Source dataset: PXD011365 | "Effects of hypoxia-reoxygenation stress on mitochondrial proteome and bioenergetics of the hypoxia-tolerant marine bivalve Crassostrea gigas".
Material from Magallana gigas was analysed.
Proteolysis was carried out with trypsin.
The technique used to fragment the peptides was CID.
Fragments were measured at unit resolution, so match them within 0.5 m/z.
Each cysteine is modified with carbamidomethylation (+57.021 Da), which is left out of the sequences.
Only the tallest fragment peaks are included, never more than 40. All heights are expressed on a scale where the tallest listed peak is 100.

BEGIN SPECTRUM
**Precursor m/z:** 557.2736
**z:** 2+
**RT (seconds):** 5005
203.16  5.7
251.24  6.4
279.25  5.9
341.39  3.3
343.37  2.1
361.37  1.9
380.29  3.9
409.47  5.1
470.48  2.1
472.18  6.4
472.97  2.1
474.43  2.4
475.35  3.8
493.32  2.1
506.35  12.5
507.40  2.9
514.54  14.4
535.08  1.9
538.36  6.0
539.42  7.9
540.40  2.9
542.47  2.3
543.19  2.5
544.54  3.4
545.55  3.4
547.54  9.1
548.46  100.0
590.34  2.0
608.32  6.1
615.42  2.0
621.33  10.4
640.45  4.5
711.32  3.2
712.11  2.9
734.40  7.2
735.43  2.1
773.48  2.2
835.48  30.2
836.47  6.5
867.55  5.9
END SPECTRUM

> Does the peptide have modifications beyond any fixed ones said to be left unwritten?
No, there is none to report.

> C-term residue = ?
Arginine [R].

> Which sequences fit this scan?
FMTLDPAYR (99%)

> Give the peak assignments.
506.35 [y4] | 621.33 [y5 +D] | 734.40 [y6 +L] | 835.48 [y7 +T] | 279.25 [b2 +FM] | 380.29 [b3 +T] | 493.32 [b4 +L] | 608.32 [b5 +D] | 590.34 [b5-H2O] | 251.24 [a2] | 548.46 [p-H2O^2] | 507.40 [y4 13C] | 735.43 [y6 13C] | 836.47 [y7 13C]

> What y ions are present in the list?
y4, y5, y6 and y7.

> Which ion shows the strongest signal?
The peak at m/z 548.46 is assigned to p-H2O^2, which represents the whole peptide after loss of water.

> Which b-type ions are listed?
b2, b3, b4 and b5.

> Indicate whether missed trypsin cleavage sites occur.
No site was missed.